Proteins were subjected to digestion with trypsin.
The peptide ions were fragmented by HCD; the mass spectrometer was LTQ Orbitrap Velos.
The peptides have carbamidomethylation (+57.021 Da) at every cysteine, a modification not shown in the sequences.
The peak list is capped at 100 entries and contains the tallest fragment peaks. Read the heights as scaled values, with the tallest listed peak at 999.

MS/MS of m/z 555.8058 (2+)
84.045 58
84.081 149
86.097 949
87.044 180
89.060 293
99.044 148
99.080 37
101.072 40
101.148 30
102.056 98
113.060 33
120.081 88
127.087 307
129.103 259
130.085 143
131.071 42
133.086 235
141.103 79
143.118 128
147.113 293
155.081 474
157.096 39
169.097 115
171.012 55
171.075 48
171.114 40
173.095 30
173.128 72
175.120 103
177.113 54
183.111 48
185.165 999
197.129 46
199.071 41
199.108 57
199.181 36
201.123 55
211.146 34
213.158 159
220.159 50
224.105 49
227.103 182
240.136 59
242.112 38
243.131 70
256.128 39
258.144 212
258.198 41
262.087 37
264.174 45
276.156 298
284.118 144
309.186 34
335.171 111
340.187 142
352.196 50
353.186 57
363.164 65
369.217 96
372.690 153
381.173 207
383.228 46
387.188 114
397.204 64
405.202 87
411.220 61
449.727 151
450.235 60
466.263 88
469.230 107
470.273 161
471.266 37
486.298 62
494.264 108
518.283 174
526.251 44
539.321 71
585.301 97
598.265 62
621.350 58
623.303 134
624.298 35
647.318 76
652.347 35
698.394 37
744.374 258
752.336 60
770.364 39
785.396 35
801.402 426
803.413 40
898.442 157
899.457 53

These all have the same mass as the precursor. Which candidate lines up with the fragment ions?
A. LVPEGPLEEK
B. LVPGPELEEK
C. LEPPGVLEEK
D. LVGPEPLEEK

The answer is B. The matched b and y ions number 8 for A, 11 for B, 7 for C and 9 for D.

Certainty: almost certain
Peak identities:
  147.113 y1
  276.156 y2
  405.202 y3
  518.283 y4
  647.318 y5
  744.374 y6
  372.690 y6++
  801.402 y7
  898.442 y8
  449.727 y8++
  213.158 b2
  129.103 y1-H2O
  130.085 y1-NH3
  258.144 y2-H2O
  387.188 y3-H2O
  185.165 a2
  127.087 internal-PG-CO
  155.081 internal-PG
  197.129 internal-VP
  199.108 internal-PE-CO
  227.103 internal-PE
  243.131 internal-EL
  340.187 internal-PEL
  381.173 internal-PGPE
  397.204 internal-GPEL
  469.230 internal-PELE
  598.265 internal-PELEE
  623.303 internal-PGPELE
  84.045 imm E-H2O
  84.081 imm K-NH3
  86.097 imm L/I
  102.056 imm E